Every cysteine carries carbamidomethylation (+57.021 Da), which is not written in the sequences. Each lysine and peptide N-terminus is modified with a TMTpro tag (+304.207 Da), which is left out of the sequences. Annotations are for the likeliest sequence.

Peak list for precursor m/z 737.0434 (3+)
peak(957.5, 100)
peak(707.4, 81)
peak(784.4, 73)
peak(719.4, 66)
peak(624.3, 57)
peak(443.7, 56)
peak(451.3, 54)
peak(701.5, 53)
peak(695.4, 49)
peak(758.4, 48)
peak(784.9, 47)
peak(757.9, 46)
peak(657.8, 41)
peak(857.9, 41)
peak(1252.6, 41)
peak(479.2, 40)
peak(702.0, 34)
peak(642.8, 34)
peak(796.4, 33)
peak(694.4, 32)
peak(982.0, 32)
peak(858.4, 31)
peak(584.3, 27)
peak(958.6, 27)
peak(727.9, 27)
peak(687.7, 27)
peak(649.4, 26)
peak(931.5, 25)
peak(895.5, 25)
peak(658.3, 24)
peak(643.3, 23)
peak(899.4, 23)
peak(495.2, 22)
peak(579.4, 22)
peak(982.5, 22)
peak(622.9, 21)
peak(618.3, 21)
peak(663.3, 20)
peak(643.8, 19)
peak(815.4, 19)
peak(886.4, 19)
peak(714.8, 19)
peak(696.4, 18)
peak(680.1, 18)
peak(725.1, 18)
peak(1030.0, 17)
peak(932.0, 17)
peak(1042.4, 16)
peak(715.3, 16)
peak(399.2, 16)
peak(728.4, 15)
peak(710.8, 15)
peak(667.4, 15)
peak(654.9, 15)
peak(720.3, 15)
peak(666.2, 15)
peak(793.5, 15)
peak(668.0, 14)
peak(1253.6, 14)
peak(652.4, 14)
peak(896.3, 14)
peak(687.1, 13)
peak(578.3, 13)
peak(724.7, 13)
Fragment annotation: 495.2 (y4) | 624.3 (y5) | 695.4 (y6) | 796.4 (y7) | 895.5 (y8) | 1042.4 (y9) | 1252.6 (y11) | 815.4 (b4) | 886.4 (b5) | 957.5 (b6) | 584.3 (b8^2) | 657.8 (b9^2) | 707.4 (b10^2) | 758.4 (b11^2) | 793.5 (b12^2) | 857.9 (b13^2) | 931.5 (b14^2) | 982.0 (b15^2) | 784.4 (b12-18^2) | 696.4 (y6 isotope) | 896.3 (y8 isotope) | 958.6 (b6 isotope) | 1253.6 (y11 isotope)
Candidates:
1. DFTFAAPLFVTAEFTNN, 99%
Elemental formula: C98[13C]7H150N20[15N]2O30
Theoretical neutral mass: 2208.1064 Da
Intensity explained: 44%
Bonds covered: 11 of 16
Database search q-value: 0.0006
Organism: Streptomyces formicae
Precursor neutral mass: 2208.108 Da
Cleavage: one end was not made by the enzyme

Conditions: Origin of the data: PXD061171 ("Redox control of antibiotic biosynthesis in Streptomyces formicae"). The sample was obtained from Streptomyces formicae. Recorded for this sample: material: whole-cell biomass; medium: SFM agar; time: 5 days growth. Protease: trypsin. These are CID spectra acquired on Orbitrap Eclipse. The fragment scans are low resolution (about ±0.5 m/z).